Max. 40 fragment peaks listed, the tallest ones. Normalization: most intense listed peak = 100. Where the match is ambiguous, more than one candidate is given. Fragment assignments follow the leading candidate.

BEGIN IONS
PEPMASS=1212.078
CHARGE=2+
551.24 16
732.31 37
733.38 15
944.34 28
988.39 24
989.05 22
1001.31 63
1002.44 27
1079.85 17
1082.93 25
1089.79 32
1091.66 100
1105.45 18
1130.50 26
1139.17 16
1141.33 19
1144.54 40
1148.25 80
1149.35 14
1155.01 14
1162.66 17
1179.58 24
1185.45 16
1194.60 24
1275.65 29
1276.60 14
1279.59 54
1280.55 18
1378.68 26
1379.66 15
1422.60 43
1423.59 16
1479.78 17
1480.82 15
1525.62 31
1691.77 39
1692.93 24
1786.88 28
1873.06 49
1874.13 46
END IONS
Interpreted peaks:
551.24 → b5
732.31 → y7
733.38 → y7 iso1
944.34 → y9
1001.31 → y10
1002.44 → y10 iso1
1091.66 → y20++
1139.17 → b21++ or y21-H2O++
1144.54 → b10
1148.25 → y11 or y21++
1275.65 → b11
1276.60 → b11 iso1
1279.59 → y12
1280.55 → y12 iso1
1378.68 → y13
1379.66 → y13 iso1
1422.60 → b12
1423.59 → b12 iso1
1479.78 → b13
1480.82 → b13 iso1
1525.62 → y14
1691.77 → b15
1692.93 → b15 iso1
1786.88 → b16-H2O
1873.06 → y17
1874.13 → y17 iso1
Best match: KLHGDSPYFVMFGPDIC(+57.02)GPGTK
Conf.: strong, 90%
Explained intensity: 75%
Bonds covered: 9 of 21
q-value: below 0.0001
Observed mass: 2422.141 Da

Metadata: Source organism: Magallana gigas. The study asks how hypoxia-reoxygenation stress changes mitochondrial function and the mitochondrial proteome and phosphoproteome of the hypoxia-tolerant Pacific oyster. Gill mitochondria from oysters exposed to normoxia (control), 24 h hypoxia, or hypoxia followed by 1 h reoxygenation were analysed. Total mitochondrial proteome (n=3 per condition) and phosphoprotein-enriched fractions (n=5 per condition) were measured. Experimental condition: material: gill mitochondria; extract: phosphoprotein-enriched mitochondrial proteins. Enzymatic digestion was performed using trypsin. Fragment tolerance: 0.5 m/z.